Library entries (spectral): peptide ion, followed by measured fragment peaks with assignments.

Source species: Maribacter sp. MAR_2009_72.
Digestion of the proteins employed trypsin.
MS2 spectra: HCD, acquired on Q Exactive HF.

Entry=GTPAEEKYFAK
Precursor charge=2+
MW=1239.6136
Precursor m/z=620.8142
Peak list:
86.097 → 0.94
87.056 → 0.08
110.071 → 0.35
113.071 → 0.10
120.081 → 0.29 (immonium F)
129.102 → 0.88 (y1-H2O)
130.086 → 0.22 (y1-NH3)
131.081 → 0.17 (a2)
136.076 → 0.62 (immonium Y)
141.102 → 0.21
147.113 → 0.37 (y1)
155.118 → 0.09
159.076 → 0.12 (b2)
159.091 → 0.06
169.097 → 0.19
173.128 → 0.09
175.119 → 0.14
183.113 → 0.14
183.149 → 0.08
185.164 → 0.09
200.139 → 0.48 (y2-H2O)
201.123 → 0.09 (y2-NH3)
207.113 → 0.06
217.136 → 0.06
218.150 → 0.07 (y2)
219.113 → 0.19
226.118 → 0.10
228.134 → 0.08 (a3)
230.114 → 0.09
235.107 → 0.07
244.129 → 0.07
249.123 → 0.08
251.150 → 0.06
254.149 → 0.07
261.155 → 0.15
267.116 → 0.28
277.154 → 0.06
292.165 → 0.09
295.112 → 0.12
299.134 → 0.11
301.128 → 0.07
362.169 → 0.07
391.728 → 0.10
412.220 → 0.07
447.259 → 0.08
458.218 → 0.07
486.219 → 0.07
528.280 → 0.08 (y4)
541.779 → 1.00 (y9^2)
611.805 → 0.12 (precursor-H2O^2)
645.391 → 0.17
656.375 → 0.06 (y5)
691.338 → 0.06
761.395 → 0.11
765.336 → 0.06
782.458 → 0.14
805.409 → 0.07
874.475 → 0.08
914.466 → 0.20 (y7)
915.452 → 0.07
936.443 → 0.07
945.511 → 0.08
985.496 → 0.22 (y8)
1082.540 → 0.13 (y9)
Conf.: high, 99%

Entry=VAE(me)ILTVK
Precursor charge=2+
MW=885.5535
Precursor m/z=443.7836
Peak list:
69.070 → 0.03
70.066 → 0.14
72.081 → 0.77 (immonium V)
74.060 → 0.03 (immonium T)
83.061 → 0.04
84.045 → 0.08
84.081 → 0.24 (immonium K-NH3)
86.097 → 1.00 (immonium L/I)
88.040 → 0.04
101.107 → 0.03 (immonium K)
102.055 → 0.04
104.053 → 0.07
110.071 → 0.13
116.071 → 0.20
120.081 → 0.16
129.102 → 0.32 (y1-H2O)
130.086 → 0.16 (y1-NH3)
136.076 → 0.08
143.118 → 0.24 (a2)
147.112 → 0.27 (y1)
157.133 → 0.12
159.113 → 0.03
171.112 → 0.10 (b2)
171.147 → 0.03
173.128 → 0.05 (int. TV-CO)
175.120 → 0.08
185.128 → 0.05
185.165 → 0.05
196.145 → 0.08
197.128 → 0.24
199.180 → 0.04
201.124 → 0.06 (int. TV)
213.370 → 0.06
213.390 → 0.04
214.155 → 0.06
224.138 → 0.06
229.154 → 0.05 (y2-NH3)
233.122 → 0.03
234.145 → 0.03
243.134 → 0.03
244.165 → 0.05
251.064 → 0.03
257.149 → 0.07 (int. E(me)I)
258.144 → 0.06
271.105 → 0.04
275.626 → 0.03
276.155 → 0.05
314.169 → 0.05 (b3)
335.622 → 0.03
347.228 → 0.07 (y3)
349.728 → 0.04 (y6-H2O^2)
389.239 → 0.10
434.762 → 0.15
453.269 → 0.04
458.219 → 0.03
460.312 → 0.05 (y4)
480.277 → 0.04
515.330 → 0.03
532.295 → 0.09
543.783 → 0.04
573.392 → 0.06 (y5)
645.380 → 0.08
716.451 → 0.05 (y6)
787.496 → 0.04 (y7)
Conf.: fairly high, 90%

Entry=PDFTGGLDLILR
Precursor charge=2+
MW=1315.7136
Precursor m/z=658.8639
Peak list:
95.166 → 0.03
101.071 → 0.06
102.055 → 0.03
104.053 → 0.04
110.072 → 0.04
120.081 → 0.34 (immonium F)
129.102 → 0.14
130.086 → 0.03
136.076 → 0.21
141.102 → 0.03
147.113 → 0.06
155.082 → 0.03
159.076 → 0.03 (int. TG)
159.113 → 0.03
173.128 → 0.10
175.119 → 0.17 (y1)
183.113 → 0.03
183.150 → 0.04
185.092 → 0.30 (a2)
185.165 → 0.04
187.108 → 0.03
187.144 → 0.08
197.129 → 0.04
200.139 → 0.03
201.124 → 0.09 (int. LD-CO)
213.087 → 1.00 (b2)
215.139 → 0.10
216.099 → 0.03 (int. TGG)
221.128 → 0.05 (int. FT-CO)
228.135 → 0.03 (int. GGL)
229.118 → 0.03 (int. LD)
235.108 → 0.05 (int. DF-CO)
240.135 → 0.03
249.123 → 0.05 (int. FT)
263.104 → 0.03 (int. DF)
270.109 → 0.03
288.203 → 0.08 (y2)
314.146 → 0.03
332.161 → 0.03 (a3)
360.155 → 0.23 (b3)
401.288 → 0.06 (y3)
415.199 → 0.03
416.263 → 0.03
433.209 → 0.03 (a4)
443.191 → 0.09 (b4-H2O)
461.202 → 0.06 (b4)
514.371 → 0.24 (y4)
557.237 → 0.03 (b6-H2O)
575.246 → 0.03 (b6)
588.313 → 0.05
629.399 → 0.14 (y5)
650.358 → 0.03 (precursor-NH3^2)
653.353 → 0.04
687.376 → 0.04
742.488 → 0.06 (y6)
799.505 → 0.19 (y7)
815.434 → 0.03
856.526 → 0.77 (y8)
867.468 → 0.04
928.523 → 0.03
939.557 → 0.03 (y9-H2O)
957.572 → 0.54 (y9)
1104.642 → 0.42 (y10)
1219.669 → 0.28 (y11)
Conf.: high, 99%